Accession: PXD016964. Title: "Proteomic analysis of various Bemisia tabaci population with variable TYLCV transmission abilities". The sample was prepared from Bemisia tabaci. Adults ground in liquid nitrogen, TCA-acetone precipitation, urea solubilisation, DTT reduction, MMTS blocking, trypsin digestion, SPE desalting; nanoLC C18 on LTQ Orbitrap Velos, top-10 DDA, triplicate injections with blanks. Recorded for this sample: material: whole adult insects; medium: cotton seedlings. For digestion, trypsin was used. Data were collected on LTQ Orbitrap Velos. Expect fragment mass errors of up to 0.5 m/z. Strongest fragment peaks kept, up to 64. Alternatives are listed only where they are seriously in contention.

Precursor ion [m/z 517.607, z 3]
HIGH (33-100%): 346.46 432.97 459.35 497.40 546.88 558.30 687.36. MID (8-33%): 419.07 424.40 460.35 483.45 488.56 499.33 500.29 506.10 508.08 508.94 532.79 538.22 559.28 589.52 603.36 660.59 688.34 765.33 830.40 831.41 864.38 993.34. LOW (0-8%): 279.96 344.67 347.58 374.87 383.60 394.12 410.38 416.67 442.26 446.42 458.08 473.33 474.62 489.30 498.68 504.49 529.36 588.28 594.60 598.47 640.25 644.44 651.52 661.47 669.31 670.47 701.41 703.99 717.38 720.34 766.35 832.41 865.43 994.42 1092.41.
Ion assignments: 497.40 (b9^2+), 459.35 (y4), 558.30 (y5), 546.88 (b10^2+), 687.36 (y6), 432.97 (b8^2+), 603.36 (b11^2+), 538.22 (b10-NH3^2+ or b10-H2O^2+), 460.35 (y4 13C), 765.33 (b7), 864.38 (b8), 559.28 (y5 13C), 993.34 (b9), 688.34 (y6 13C), 589.52 (y11-H2O^2+), 660.59 (b12^2+), 598.47 (y11^2+), 669.31 (y6-H2O), 766.35 (b7 13C), 994.42 (b9 13C), 865.43 (b8 13C)
Sequences that fit:
1. FAHPPTNVEVLNGR (confidence 99%)
Monoisotopic mass: 1549.8001 Da
Matched intensity: 61%
Cleavages seen: 7 of 13
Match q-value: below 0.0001
Protein match: C3H1-type domain-containing protein (BEMITA_LOCUS8210, A0A9P0AB22)
Location: 163-176
Species: Bemisia tabaci
Observed mass: 1549.799 Da